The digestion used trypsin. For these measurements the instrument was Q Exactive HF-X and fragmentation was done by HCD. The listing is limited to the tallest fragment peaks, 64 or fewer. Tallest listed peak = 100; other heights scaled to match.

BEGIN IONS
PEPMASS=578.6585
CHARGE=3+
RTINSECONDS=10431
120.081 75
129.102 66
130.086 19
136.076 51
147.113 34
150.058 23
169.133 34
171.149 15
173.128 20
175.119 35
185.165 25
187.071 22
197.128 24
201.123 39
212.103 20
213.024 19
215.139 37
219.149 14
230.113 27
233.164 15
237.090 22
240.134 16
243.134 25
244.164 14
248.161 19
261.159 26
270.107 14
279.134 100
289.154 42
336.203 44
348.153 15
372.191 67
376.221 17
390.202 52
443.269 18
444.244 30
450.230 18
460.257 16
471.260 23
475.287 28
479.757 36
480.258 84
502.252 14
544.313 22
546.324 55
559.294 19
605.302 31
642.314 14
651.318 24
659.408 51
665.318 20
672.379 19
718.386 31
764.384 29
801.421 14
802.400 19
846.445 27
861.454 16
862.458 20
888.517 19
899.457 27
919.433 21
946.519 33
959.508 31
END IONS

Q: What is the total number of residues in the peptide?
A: Residue count: 16.

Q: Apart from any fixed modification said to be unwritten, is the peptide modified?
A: No, none to report.

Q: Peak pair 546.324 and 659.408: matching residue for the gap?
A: The residue matching the gap of 113.084 is leucine or isoleucine (L/I), residue mass 113.084.

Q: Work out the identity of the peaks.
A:
m/z 147.11: y1 +K
m/z 248.16: y2 +T
m/z 376.22: y3 +Q
m/z 475.29: y4 +V
m/z 546.32: y5 +A
m/z 659.41: y6 +L
m/z 888.52: y8 +TQ
m/z 336.20: b3 +VVH
m/z 605.30: b6 +PGD
m/z 718.39: b7 +L
m/z 846.45: b8 +Q
m/z 129.10: y1-H2O
m/z 130.09: y1-NH3
m/z 171.15: a2
m/z 270.11: internal PGD

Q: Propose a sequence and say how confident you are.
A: VVHPGDLQTQLAVQTK
Probability correct: 0.99

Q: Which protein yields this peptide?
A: AP-2 complex subunit alpha-1 (Ap2a1, P17426, Mus musculus), residues 795 to 810 (not unique: other genes encoding it, 1).